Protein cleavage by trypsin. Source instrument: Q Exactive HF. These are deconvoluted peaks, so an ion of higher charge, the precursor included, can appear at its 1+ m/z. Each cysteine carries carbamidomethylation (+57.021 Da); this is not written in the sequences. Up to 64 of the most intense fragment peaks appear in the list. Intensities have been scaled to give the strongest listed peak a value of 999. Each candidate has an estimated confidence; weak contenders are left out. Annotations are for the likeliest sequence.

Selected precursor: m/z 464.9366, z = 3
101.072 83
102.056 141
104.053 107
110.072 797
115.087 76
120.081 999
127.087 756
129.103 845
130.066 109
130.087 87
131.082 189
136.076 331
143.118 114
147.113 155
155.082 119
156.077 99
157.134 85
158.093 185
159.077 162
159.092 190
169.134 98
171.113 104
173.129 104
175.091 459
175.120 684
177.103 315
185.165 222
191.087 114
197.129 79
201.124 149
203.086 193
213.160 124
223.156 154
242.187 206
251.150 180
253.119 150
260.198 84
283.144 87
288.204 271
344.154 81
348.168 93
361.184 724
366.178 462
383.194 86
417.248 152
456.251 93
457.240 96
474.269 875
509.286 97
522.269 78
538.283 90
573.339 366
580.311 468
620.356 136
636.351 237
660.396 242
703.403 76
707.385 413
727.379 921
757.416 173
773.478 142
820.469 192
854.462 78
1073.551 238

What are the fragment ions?
175.120	y(1)
361.184	y(3)
474.269	y(4)
573.339	y(5)
636.351	b(6)
707.385	b(7)
820.469	b(8)
344.154	y(3)-NH3
457.240	y(4)-NH3
158.093	a(2)
102.056	E immonium
110.072	H immonium

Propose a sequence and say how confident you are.
ANTHLVALVIGER, 99%

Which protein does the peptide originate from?
Oxygen-dependent choline dehydrogenase (betA3, A0ABY3ZDF7), residues 498 to 510.

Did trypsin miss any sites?
None were missed.

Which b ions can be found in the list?
b6, b7 and b8.